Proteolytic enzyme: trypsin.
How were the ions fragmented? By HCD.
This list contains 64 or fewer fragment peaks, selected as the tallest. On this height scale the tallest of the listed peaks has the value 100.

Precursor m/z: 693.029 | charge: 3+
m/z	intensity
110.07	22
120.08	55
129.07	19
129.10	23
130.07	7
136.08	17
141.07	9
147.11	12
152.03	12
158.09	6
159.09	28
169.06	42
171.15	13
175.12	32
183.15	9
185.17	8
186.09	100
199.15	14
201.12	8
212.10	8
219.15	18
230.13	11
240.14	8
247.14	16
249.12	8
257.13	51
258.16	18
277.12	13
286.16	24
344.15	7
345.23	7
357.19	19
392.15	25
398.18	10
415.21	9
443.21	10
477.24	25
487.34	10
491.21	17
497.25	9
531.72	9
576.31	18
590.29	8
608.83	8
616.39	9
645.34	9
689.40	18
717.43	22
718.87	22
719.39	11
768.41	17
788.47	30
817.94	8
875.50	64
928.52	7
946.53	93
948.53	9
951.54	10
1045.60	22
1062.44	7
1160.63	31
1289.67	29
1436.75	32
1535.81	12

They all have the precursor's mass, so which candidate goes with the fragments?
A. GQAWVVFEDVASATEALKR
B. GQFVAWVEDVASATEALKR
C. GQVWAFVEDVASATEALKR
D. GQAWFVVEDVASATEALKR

Option: A; peptide: GQAWVVFEDVASATEALKR. Matching the b and y ions to the spectrum gives 18 for A, 12 for B, 14 for C and 15 for D.

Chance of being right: 99%
Peak labels: {"175.12": "y1", "487.34": "y4", "717.43": "y6", "788.47": "y7", "875.50": "y8", "946.53": "y9", "1045.60": "y10", "1160.63": "y11", "1289.67": "y12", "645.34": "y12^2+", "1436.75": "y13", "718.87": "y13^2+", "1535.81": "y14", "768.41": "y14^2+", "817.94": "y15^2+", "186.09": "b2", "257.13": "b3", "443.21": "b4", "928.52": "y9-18", "169.06": "b2-17", "158.09": "a2", "415.21": "a4", "171.15": "internal VV-28", "199.15": "internal VV", "219.15": "internal VF-28", "247.14": "internal VF", "249.12": "internal FE-28", "258.16": "internal WV-28", "277.12": "internal FE", "286.16": "internal WV", "344.15": "internal EDV", "357.19": "internal AWV", "392.15": "internal FED", "491.21": "internal VFED", "120.08": "imm. F", "159.09": "imm. W"}